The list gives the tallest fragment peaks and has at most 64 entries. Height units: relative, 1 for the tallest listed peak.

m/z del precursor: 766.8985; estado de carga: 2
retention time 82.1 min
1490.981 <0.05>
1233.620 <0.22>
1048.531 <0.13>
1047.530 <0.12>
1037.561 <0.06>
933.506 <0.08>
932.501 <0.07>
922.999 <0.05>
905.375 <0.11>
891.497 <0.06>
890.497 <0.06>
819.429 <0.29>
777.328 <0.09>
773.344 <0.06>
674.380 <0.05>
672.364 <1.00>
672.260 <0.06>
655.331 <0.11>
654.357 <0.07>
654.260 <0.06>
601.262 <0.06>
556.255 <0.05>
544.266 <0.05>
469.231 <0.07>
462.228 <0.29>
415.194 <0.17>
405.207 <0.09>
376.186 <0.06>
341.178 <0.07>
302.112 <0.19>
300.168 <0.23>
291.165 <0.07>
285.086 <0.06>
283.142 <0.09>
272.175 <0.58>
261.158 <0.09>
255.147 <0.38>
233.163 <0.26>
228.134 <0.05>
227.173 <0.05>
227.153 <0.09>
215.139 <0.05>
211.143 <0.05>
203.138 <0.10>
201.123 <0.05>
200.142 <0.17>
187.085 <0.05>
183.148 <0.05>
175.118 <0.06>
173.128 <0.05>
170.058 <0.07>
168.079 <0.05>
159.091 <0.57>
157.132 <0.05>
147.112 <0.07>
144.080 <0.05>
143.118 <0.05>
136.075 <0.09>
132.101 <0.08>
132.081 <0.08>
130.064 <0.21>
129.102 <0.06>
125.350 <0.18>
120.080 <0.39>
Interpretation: WLWDLFPIGNSGK
Est. probability: 0.99
Alternative assignments: -
Modified residues: none | Chemical formula: C75H105N17O18 | Calculated mass: 1531.7823 Da | Precursor mass error: +0.1 ppm | Measured neutral mass: 1531.782 Da | Specificity: one end was not made by the enzyme | Order taken from the database: W1-L2, W3-L5, P7-I8, S11-G12
Ion assignments:
* 120.08 = F immonium
* 129.10 = y1-18
* 147.11 = y1
* 159.09 = W immonium
* 183.15 = internal-PI-28
* 211.14 = internal-PI
* 233.16 = internal-LF-28
* 261.16 = internal-LF
* 272.18 = a2
* 291.17 = y3
* 300.17 = b2
* 302.11 = internal-WD
* 376.19 = internal-DLF
* 405.21 = y4
* 415.19 = internal-LWD
* 462.23 = y5
* 654.36 = y7-18
* 655.33 = y7-17
* 672.36 = y7
* 819.43 = y8
* 1233.62 = y11

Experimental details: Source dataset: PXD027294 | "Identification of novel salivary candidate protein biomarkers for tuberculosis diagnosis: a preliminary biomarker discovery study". organism=Homo sapiens. The sample was digested using trypsin. Recorded with HCD fragmentation (instrument: Q Exactive).